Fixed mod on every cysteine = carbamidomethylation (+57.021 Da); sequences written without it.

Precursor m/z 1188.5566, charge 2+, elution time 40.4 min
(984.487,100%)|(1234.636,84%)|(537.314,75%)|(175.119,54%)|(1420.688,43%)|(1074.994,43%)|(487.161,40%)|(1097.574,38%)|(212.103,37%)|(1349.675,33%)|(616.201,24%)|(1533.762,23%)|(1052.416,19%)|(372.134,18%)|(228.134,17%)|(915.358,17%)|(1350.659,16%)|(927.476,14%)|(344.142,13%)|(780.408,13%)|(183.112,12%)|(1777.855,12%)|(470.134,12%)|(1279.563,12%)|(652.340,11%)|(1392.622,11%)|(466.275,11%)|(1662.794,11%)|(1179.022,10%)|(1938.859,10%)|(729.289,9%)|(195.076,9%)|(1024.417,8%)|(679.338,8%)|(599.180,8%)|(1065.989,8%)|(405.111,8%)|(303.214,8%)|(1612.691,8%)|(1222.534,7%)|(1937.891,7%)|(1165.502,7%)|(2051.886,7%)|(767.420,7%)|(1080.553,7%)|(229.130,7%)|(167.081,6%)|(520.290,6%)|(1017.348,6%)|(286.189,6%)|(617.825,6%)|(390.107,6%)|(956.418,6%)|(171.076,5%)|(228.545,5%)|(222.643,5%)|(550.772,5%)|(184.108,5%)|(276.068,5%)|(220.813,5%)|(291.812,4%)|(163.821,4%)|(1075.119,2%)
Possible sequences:
- LNPNCDELADHIGFQDAYKR (almost certain)
PTMs: only the fixed ones | Chemical formula: C102H154N30O34S | Cleavages seen: 18 of 19 | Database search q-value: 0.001 | Neutral mass: 2375.099 Da | Cleavage: one end was not made by the enzyme | Residues whose order the peaks leave open: L1-N2
Interpreted peaks: 175.12 = y1 +R, 303.21 = y2 +K, 466.28 = y3 +Y, 537.31 = y4 +A, 652.34 = y5 +D, 780.41 = y6 +Q, 927.48 = y7 +F, 984.49 = y8 +G, 1097.57 = y9 +I, 1234.64 = y10 +H, 617.83 = y10(2+), 1349.68 = y11 +D, 1420.69 = y12 +A, 1533.76 = y13 +L, 1662.79 = y14 +E, 1777.86 = y15 +D, 1937.89 = y16 +C, 2051.89 = y17 +N, 1074.99 = y18(2+) +P, 228.13 = b2 +LN, 956.42 = b8, 1392.62 = b12, 286.19 = y2-NH3, 520.29 = y4-NH3, 1080.55 = y9-NH3, 1065.99 = y18-H2O(2+), 184.11 = internal NP-CO, 212.10 = internal NP, 372.13 = internal PNC, 390.11 = internal NCD, 405.11 = internal CDE, 487.16 = internal PNCD, 616.20 = internal PNCDE, 729.29 = internal PNCDEL

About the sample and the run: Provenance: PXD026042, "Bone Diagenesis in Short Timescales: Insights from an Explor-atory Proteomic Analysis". The biological source of the sample is Rattus rattus. The sample: material: limb bone; extract: acid-insoluble guanidine hydrochloride extract. The peptides come from proteins digested with trypsin. The data come from Q Exactive HF.